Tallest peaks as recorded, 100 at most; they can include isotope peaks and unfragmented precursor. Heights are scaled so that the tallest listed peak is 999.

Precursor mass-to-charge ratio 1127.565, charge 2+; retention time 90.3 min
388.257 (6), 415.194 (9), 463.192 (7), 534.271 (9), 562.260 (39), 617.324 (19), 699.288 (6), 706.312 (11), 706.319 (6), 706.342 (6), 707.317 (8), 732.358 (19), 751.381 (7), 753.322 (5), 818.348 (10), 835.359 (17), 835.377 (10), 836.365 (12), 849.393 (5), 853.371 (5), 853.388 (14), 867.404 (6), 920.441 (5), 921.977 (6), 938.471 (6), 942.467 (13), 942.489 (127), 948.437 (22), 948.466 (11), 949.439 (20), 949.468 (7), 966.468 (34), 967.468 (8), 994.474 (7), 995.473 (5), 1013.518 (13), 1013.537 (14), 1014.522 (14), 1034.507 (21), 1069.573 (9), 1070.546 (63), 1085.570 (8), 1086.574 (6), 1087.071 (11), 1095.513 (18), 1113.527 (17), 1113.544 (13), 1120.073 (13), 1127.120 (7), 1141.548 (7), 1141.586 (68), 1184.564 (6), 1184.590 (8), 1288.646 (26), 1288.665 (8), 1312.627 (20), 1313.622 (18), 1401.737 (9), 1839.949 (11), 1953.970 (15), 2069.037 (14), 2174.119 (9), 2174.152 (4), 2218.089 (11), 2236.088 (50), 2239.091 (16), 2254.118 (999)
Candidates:
1. VSNNFGSFLFAGAPLDNDQIK (confident)
Modified residues: none
Chemical formula: C102H152N26O32
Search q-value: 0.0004
Protein: Uncharacterized protein (A0A6M4B9K2)
Measured neutral mass: 2253.115 Da
Peptide ends: one end was not made by the enzyme
Residues the ladder does not order: V1-S2, G6-S7, P14-L15, N17-D18, Q19-K21
Assignments:
388.257 → y3
415.194 → b4
463.192 → int(SNNF)
534.271 → a5
562.260 → b5
617.324 → y5
706.312 → b7
707.317 → b7 iso1
732.358 → y6
835.377 → b8-H2O
853.388 → b8
938.471 → a9
942.489 → y8
948.466 → b9-H2O
949.468 → b9-H2O iso1
966.468 → b9
967.468 → b9 iso1
1013.518 → y9
1014.522 → y9 iso1
1034.507 → y19^2
1070.546 → y10
1095.513 → b10-H2O
1113.544 → b10
1141.586 → y11
1184.564 → b11
1288.646 → y12
1312.627 → b13
1313.622 → b13 iso1
1401.737 → y13
1839.949 → y17
1953.970 → y18
2254.118 → precursor

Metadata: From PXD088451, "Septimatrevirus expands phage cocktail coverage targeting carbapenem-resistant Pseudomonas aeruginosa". The proteins had been digested by trypsin. The instrument in this experiment was timsTOF HT.